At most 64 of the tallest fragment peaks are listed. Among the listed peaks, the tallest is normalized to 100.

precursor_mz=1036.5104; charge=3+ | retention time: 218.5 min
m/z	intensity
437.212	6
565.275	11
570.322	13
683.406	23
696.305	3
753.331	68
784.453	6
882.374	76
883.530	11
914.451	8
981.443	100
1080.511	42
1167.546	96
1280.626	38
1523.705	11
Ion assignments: 437.212 y3; 565.275 y4; 570.322 b6; 683.406 b7; 696.305 y5; 753.331 y6; 784.453 b8; 882.374 y7; 883.530 b9; 914.451 b18(2+); 981.443 y8; 1080.511 y9; 1167.546 y10; 1280.626 y11; 1523.705 y13
Interpretation: VGKEGVITVEEGSGLENELSVVEGMQFDR (confident)
Mods: none | From protein: Chaperonin GroEL (groEL, Q88N55) | Position in protein: 169-197 | Species: Pseudomonas putida | Order not shown by the fragments: V1-V6, E10-E16, N17-E18, F27-R29

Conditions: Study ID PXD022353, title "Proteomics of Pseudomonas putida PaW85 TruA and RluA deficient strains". The material is from Pseudomonas putida KT2440. Sample details: strain: PaW85 (KT2440 isogenic); material: whole cells; genotype: rluA deletion; medium: M9 glucose + casamino acids; time: mid-log phase. Cleavage enzyme: trypsin. Spectra from LTQ Orbitrap XL.